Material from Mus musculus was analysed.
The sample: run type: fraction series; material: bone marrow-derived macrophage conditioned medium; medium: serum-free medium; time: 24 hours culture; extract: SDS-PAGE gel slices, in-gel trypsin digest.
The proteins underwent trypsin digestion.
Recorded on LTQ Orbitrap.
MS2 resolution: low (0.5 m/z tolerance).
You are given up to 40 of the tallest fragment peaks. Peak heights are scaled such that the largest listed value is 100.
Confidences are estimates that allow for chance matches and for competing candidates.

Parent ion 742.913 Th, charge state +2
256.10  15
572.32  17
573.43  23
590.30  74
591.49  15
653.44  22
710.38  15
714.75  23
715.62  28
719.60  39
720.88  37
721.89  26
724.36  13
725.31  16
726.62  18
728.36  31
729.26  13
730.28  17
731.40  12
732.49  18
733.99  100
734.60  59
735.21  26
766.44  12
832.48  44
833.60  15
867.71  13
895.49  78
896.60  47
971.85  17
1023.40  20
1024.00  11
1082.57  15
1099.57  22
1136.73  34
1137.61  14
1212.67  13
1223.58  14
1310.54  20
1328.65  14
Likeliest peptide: [Acetyl]-AAALQRIEQLSSR
Confidence: 0.99
Mods: acetylation on the N-terminus | Share of listed intensity explained: 60% | Backbone bonds with an ion: 8 of 12 | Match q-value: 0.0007 | Protein match: Endoribonuclease LACTB2 (Lactb2, Q99KR3) | Location: 2-14 | Species: Mus musculus
Peak assignments:
* 256.10 = b3+
* 572.32 = y5-H2O+
* 573.43 = y5-NH3+
* 590.30 = y5+
* 591.49 = y5+ isotope
* 653.44 = b6+
* 719.60 = y6+
* 733.99 = precursor-H2O++
* 766.44 = b7+
* 832.48 = y7+
* 833.60 = y7+ isotope
* 895.49 = b8+
* 896.60 = b8+ isotope
* 1023.40 = b9+
* 1099.57 = y9-NH3+
* 1136.73 = b10+
* 1137.61 = b10+ isotope
* 1212.67 = y10-NH3+
* 1223.58 = b11+
* 1310.54 = b12+